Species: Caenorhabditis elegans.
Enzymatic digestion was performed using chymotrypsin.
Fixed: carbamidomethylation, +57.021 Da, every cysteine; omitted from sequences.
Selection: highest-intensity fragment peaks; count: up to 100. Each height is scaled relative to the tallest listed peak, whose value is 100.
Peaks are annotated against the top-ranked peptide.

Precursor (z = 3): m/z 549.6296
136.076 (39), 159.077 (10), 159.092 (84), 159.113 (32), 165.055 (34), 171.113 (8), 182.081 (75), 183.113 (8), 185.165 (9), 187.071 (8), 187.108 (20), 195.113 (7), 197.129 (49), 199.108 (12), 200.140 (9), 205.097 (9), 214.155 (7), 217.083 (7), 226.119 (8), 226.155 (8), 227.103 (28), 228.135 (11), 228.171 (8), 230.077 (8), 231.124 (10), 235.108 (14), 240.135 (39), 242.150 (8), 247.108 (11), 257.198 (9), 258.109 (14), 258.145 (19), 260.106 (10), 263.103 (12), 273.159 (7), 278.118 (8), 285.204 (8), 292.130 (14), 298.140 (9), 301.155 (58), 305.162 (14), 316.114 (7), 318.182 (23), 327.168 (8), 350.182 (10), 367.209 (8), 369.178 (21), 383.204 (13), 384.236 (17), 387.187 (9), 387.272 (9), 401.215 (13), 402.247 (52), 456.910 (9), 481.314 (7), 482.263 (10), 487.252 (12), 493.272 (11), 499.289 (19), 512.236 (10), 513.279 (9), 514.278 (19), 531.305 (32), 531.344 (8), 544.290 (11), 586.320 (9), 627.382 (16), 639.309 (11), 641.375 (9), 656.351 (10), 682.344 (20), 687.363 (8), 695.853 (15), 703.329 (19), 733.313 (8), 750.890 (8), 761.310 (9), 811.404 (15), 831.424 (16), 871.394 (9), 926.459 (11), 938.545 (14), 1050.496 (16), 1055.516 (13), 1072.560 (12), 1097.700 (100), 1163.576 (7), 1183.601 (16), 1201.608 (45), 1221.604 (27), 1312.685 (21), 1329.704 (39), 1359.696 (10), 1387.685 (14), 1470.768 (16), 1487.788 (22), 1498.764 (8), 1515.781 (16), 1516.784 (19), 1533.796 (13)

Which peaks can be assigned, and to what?
ion	m/z
y2	318.182
b2	258.145
b4	499.289
b5	627.382
b8++	493.272
b9	1072.560
b10	1201.608
b11	1329.704
b12	1515.781
y12-H2O++	750.890
b2-H2O	240.135
b3-NH3	369.178
b4-NH3	482.263
b10-H2O	1183.601
b11-NH3	1312.685
b11-H2O++	656.351
b12-NH3	1498.764
a12	1487.788
int KKDD	487.252
W immonium	159.092
b12 13C	1516.784

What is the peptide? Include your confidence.
KEQIKKDDSEKWI, secure

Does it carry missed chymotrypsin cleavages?
1 left uncut: after W12.

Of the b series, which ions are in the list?
b2, b4, b5, b8, b9, b10, b11 and b12.

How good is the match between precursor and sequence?
From the calculated m/z, 549.6298, an error of -0.3 ppm follows.

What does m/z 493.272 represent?
The annotation at m/z 493.272 is b8++, which stands for the first 8 residues (KEQIKKDD), charge 2+.